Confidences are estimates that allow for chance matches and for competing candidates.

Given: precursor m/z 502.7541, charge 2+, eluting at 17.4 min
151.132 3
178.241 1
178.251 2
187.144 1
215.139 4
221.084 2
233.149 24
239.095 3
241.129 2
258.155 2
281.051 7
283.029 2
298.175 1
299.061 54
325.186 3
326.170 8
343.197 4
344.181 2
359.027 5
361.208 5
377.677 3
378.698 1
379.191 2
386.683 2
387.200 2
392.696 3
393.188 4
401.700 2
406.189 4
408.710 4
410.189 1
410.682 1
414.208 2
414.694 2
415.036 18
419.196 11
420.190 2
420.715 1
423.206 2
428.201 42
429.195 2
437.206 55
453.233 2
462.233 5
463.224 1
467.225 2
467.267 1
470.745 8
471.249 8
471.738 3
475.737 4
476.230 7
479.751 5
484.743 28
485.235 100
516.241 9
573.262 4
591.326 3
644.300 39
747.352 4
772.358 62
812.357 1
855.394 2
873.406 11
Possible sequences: {"TREEGAQTL": "near certain"}
Modifications: none
Calculated mass: 1003.4934 Da
Error: +0.2 ppm
Bond coverage: 7 of 8
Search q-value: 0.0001
Species: Homo sapiens
Neutral mass: 1003.494 Da
Residues whose order the peaks leave open: T1-R2
Assignments:
* 215.14 = y_2-H2O
* 233.15 = y_2
* 241.13 = b_2-NH3
* 258.16 = b_2
* 343.20 = y_3-H2O
* 344.18 = y_3-NH3
* 361.21 = y_3
* 377.68 = b_7-H2O 2+
* 386.68 = b_7 2+
* 387.20 = b_3
* 428.20 = b_8-H2O 2+
* 437.21 = b_8 2+
* 516.24 = b_4
* 573.26 = b_5
* 644.30 = b_6
* 747.35 = y_7
* 772.36 = b_7
* 855.39 = b_8-H2O
* 873.41 = b_8

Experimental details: Derived from Homo sapiens. Recorded for this sample: material: CD34-enriched hematopoietic progenitor cells from mobilized blood; clinical group: benign (no hematological malignancy); extract: HLA class I peptides (W6/32 immunoaffinity); method: nano-LC-MS/MS, Orbitrap Fusion Lumos, CID, positive. Digestion: none; peptides measured without protease treatment. The spectra were recorded with CID fragmentation.